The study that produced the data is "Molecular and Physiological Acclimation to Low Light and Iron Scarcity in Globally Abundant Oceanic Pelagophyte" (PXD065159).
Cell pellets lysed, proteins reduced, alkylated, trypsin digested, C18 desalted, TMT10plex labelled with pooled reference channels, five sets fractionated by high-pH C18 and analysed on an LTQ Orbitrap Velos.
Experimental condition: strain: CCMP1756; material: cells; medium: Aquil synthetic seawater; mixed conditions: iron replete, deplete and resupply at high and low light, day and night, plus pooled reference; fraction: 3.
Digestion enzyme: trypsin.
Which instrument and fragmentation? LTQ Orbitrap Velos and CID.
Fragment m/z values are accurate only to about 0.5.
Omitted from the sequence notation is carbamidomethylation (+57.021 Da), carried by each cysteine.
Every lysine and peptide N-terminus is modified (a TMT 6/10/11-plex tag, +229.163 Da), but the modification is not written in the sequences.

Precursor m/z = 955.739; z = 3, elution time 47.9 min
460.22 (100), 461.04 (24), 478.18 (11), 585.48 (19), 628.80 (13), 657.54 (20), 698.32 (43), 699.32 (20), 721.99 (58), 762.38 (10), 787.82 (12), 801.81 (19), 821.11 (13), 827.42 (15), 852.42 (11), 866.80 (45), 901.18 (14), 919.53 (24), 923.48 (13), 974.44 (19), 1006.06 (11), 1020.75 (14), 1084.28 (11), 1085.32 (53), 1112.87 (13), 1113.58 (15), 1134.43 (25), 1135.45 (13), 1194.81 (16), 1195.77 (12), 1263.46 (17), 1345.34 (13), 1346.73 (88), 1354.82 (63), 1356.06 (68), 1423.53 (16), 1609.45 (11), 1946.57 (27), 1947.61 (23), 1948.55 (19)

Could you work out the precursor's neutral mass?
By the relation M = (m/z − 1.00728) × 3, M is 2864.195 Da.

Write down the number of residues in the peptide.
20 residues long.

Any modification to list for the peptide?
No.

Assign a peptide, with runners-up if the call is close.
GKCDYSSGECECFEGYMGDR, almost certain, 99%

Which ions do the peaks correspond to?
460.22 b4++ or y4-H2O | 478.18 y4 | 585.48 b6++ | 628.80 b7++ | 657.54 b8++ | 698.32 y6 | 699.32 y6 M+1 | 721.99 b9++ | 801.81 b10++ | 827.42 y7 | 866.80 b11++ | 919.53 b4 | 974.44 y8 | 1084.28 b14++ | 1112.87 b15++ | 1134.43 y9 | 1135.45 y9 M+1 | 1194.81 b16++ | 1263.46 y10 | 1423.53 y11 | 1609.45 y13 | 1946.57 y16 | 1947.61 y16 M+1

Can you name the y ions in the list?
y4, y6, y7, y8, y9, y10, y11, y13 and y16.

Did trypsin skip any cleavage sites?
Total missed: 1 (after K2).